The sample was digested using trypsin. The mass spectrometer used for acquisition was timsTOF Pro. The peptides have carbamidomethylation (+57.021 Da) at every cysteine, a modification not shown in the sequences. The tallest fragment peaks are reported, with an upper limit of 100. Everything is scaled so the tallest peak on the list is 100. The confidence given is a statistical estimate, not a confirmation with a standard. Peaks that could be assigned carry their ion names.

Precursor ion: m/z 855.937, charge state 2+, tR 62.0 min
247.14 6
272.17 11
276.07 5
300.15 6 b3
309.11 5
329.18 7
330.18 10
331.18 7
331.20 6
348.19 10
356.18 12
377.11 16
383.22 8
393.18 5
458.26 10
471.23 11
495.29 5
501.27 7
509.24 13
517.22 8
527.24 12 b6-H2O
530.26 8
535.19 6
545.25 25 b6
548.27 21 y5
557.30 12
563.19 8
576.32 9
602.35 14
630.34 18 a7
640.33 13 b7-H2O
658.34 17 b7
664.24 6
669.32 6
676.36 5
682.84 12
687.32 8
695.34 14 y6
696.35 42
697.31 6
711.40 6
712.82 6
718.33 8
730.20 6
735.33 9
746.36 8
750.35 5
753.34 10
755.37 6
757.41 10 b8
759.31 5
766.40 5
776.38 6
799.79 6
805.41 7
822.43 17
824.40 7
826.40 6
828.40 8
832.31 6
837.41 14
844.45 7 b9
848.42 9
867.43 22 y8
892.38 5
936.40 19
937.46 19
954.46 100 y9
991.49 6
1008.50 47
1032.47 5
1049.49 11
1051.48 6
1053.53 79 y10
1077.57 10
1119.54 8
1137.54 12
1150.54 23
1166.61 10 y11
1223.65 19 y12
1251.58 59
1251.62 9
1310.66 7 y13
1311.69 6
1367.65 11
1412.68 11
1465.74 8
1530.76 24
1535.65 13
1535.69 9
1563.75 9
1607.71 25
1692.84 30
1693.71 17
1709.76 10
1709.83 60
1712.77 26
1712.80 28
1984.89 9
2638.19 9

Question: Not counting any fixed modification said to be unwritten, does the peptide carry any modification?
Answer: No modification to report.

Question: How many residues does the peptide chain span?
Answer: 17 amino acid residues.

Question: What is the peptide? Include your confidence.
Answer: {"GLETSGIVSTAFTTGNR": "secure"}

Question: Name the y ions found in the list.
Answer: y5, y6, y8, y9, y10, y11, y12 and y13.

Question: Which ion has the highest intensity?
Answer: That peak, m/z 954.46, is y9: the last 9 residues (STAFTTGNR), charge 1+.